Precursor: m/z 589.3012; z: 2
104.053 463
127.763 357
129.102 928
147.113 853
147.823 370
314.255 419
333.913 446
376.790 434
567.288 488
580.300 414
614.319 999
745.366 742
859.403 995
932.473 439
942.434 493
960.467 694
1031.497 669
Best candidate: TRENIMNTAK
ID confidence: secure
Mods: none
Molecular formula: C47H84N16O17S
Calculated mass: 1176.5921 Da
Share of listed intensity explained: 71%
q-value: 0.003
From protein: TetR/AcrR family transcriptional regulator (CPZ25_006090, A0A4P9C8E3)
Protein positions: 12-21
Measured neutral mass: 1176.588 Da
Stretches of unproven order: T1-I5
Peaks accounted for:
y1	147.113
b5	614.319
b6	745.366
b7	859.403
b8	960.467
b9	1031.497
y1-H2O	129.102
b8-H2O	942.434
prec-H2O++	580.300
immonium M	104.053

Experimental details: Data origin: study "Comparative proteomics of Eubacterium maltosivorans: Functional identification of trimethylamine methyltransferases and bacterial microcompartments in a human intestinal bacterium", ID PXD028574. Source species: Eubacterium maltosivorans. Recorded for this sample: material: cells; medium: basal medium with 2.5 g/L peptone and 2.5 g/L yeast extract; treatment: betaine; dose: 20 mM; time: late exponential phase. Enzyme: trypsin. Run on Orbitrap Exploris 480, fragmented with HCD.